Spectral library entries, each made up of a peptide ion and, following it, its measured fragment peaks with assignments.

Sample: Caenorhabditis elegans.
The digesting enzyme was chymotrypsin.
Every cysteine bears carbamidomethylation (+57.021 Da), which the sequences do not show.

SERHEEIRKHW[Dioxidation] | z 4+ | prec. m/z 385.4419
231.124	999
174.055	759
482.248	692 = a4
146.060	550
156.077	530
192.066	364
373.184	309 = b3
507.353	289
768.328	283 = b6
1019.479	240
148.040	236
517.337	235
189.087	231 = a2
136.076	223
202.050	213
175.119	200
220.061	198
906.475	191
639.286	191 = b5
374.147	177 = y2
711.428	176
1274.675	170
395.215	161
611.290	149 = a5
299.172	149
237.087	148 = y1
268.178	146
484.217	139
545.342	135
292.207	131
408.236	130
510.243	130 = b4
1165.612	128 = b9
656.376	125
163.087	122
552.253	116
775.428	111
398.289	108
885.492	106
1147.657	106
Probability correct: 0.90

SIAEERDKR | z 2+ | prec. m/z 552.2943
303.215	999 = y2
801.377	690 = b7
175.119	279 = y1
173.129	251 = a2
886.441	151 = y7-NH3
729.392	139
1086.562	109
929.472	99 = b8
703.386	84 = y5
201.124	82 = b2
272.173	74
686.354	63 = b6
574.344	50 = y4
543.291	47 = precursor-H2O++
843.434	43
903.468	40 = y7
815.404	39 = y6-NH3
286.188	38 = y2-NH3
401.179	30 = ERD internal
418.243	19 = y3
272.136	19 = RD internal
818.404	19
201.088	18 = AE internal
285.204	17 = y2-H2O
203.103	17
1068.553	16
129.102	16
947.486	16
584.234	15
704.362	15
529.276	15 = ERDK internal
999.526	15 = y8-NH3
1043.552	14
861.445	13
601.260	12
112.087	12 = Imm-R-NH3
401.208	12 = b4
1073.575	11
797.393	11
832.430	11 = y6
Probability correct: 0.99

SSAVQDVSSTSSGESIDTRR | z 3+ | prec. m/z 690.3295
1596.749	999 = y15
1481.721	993 = y14
1724.807	964 = y16
228.098	820 = b3-H2O
1382.652	792 = y13
1707.785	721 = y16-NH3
432.268	395 = y3
1823.876	376 = y17
246.109	372 = b3
853.902	248 = y16-H2O++
157.061	224 = b2-H2O
1295.621	212 = y12
1894.914	186 = y18
175.119	177 = y1
244.093	159 = QD internal
317.183	159 = a4
1689.776	138
345.177	110 = b4
343.162	105 = VQD internal
1365.628	99 = y13-NH3
1278.595	97 = y12-NH3
1003.486	95 = y9-NH3
1706.801	95 = y16-H2O
730.388	92 = y6-NH3
1208.589	89 = y11
175.072	88 = b2
1578.742	88 = y15-H2O
916.450	85 = y8-NH3
1090.510	85 = y10-NH3
1364.643	84 = y13-H2O
1463.710	76 = y14-H2O
1788.845	75
1191.562	72 = y11-NH3
1107.542	71 = y10
228.135	70 = VQ internal
183.077	69
187.108	68 = VS internal
547.297	56 = y4
299.171	54 = AVQ internal
510.759	52 = y9++
Probability correct: 0.99

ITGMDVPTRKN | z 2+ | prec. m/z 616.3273
1017.516	999 = y9
714.427	888 = y6
829.455	626 = y7
598.333	605 = y5-NH3
187.144	556 = a2
1118.565	535 = y10
254.150	453 = b3-H2O
405.145	428 = TGMD internal
697.401	387 = y6-NH3
304.097	299 = GMD internal
483.305	290 = PTRK internal
1000.492	288 = y9-NH3
215.139	280 = b2
129.102	271
404.251	270
960.495	206 = y8
582.374	197
272.161	191 = b3
812.428	187 = y7-NH3
142.123	176
885.464	160
476.219	129
327.204	124
504.213	120
417.174	112
197.129	111 = b2-H2O
1101.539	101 = y10-NH3
247.075	101 = MD internal
189.070	95 = GM internal
186.124	91
518.229	88 = b5
387.134	85
260.198	82
355.210	80 = PTR internal
466.278	79
290.118	79 = TGM internal
317.219	78
185.165	72
159.077	71 = TG internal
986.510	69
Probability correct: 0.99

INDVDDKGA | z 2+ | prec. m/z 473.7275
129.102	999
505.226	486 = y5
275.172	402 = y3
390.199	344 = y4
230.077	342
244.130	325
183.113	282
226.119	272
762.383	253
833.364	249 = y8
343.162	224 = b3
323.135	223
604.294	204 = y6
394.176	203
211.108	202 = b2-NH3
228.135	202 = b2
341.146	201
594.292	201
719.321	195 = y7
215.103	185
359.157	173 = DDK internal
329.146	172 = NDV internal
665.329	172
397.209	163
141.102	154
169.061	129
186.088	127
381.695	123
110.071	114
284.125	113
816.338	105 = y8-NH3
416.178	102 = DDKG internal
169.097	95
307.144	91
379.198	89
200.140	89 = a2
147.076	81 = y2
256.130	81
559.200	80
444.173	79 = NDVD internal
Probability correct: 0.99